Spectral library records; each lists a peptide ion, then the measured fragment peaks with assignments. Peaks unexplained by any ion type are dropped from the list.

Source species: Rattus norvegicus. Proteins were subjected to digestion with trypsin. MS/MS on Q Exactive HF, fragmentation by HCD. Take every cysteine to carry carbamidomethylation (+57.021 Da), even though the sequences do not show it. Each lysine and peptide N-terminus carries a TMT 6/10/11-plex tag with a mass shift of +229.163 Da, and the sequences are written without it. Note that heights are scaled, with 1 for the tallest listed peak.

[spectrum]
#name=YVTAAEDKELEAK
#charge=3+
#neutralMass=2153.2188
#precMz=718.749
#Peak m/z;Intensity;Annotation
230.170;1.00;whole tag
365.237;0.11;a1+
376.276;0.57;y1+
393.235;0.18;b1+
447.314;0.22;y2+
492.304;0.15;b2+
576.359;0.09;y3+
588.377;0.45;y6++
645.888;0.09;y7++
733.399;0.15;b9++
781.442;0.09;y10++
831.970;0.14;y11++
854.466;0.11;b11++
881.500;0.15;y12++
979.497;0.19;b7+
Match probability: 99%

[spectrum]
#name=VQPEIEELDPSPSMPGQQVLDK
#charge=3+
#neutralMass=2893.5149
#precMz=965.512
#Peak m/z;Intensity;Annotation
102.055;0.06;imm E
157.097;0.12;internal PS-CO
167.082;0.13;internal PS-H2O
185.092;0.27;internal PS
230.171;0.10;whole tag
259.092;0.06;internal EE
283.140;0.24;internal PGQ
300.119;0.06;internal DPS
329.239;0.07;b1+
369.177;0.11;internal PSPS
376.276;0.38;y1+
411.199;0.10;internal PGQQ
457.298;0.30;b2+
491.304;0.22;y2+
500.218;0.05;internal PSPSM
510.267;0.09;internal PGQQV
548.817;0.07;y8-NH3++
557.328;0.63;y8++
604.388;0.36;y3+
622.849;0.12;y9++
683.394;0.19;b4+
703.458;0.21;y4+
714.891;0.31;y11++
796.479;0.24;b5+
806.934;0.18;y13++
831.516;0.14;y5+
925.522;0.20;b6+
1016.598;0.08;y7+
1054.564;0.26;b7+
1113.648;1.00;y8+
1167.648;0.23;b8+
1282.675;0.96;b9+
1428.773;0.14;y11+
1466.763;0.19;b11+
1612.858;0.07;y13+
Match probability: 99%

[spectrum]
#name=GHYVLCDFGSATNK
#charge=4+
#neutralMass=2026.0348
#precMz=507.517
#Peak m/z;Intensity;Annotation
110.072;0.33;imm H
120.081;0.35;imm F
136.076;0.27;imm Y
230.171;1.00;whole tag
294.162;0.10;b3++
343.694;0.17;b4++
376.276;0.63;y1+
389.147;0.08;internal LCD
400.237;0.10;b5++
424.251;0.26;b2+
490.319;0.46;y2+
537.768;0.43;b7++
573.361;0.08;y3-H2O+
591.371;0.22;y3+
686.386;0.24;b4+
799.465;0.14;b5+
Match probability: 99%

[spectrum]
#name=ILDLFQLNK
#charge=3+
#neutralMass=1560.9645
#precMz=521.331
#Peak m/z;Intensity;Annotation
101.072;0.16;imm Q
120.081;1.00;imm F
230.170;0.18;whole tag
276.134;0.07;internal FQ
343.255;0.06;b1+
376.276;0.24;y1+
490.319;0.37;y2+
571.367;0.42;b3+
603.406;0.22;y3+
684.453;0.44;b4+
714.441;0.08;y4-NH3+
731.463;0.05;y4+
831.524;0.15;b5+
959.573;0.06;b6+
Match probability: 99%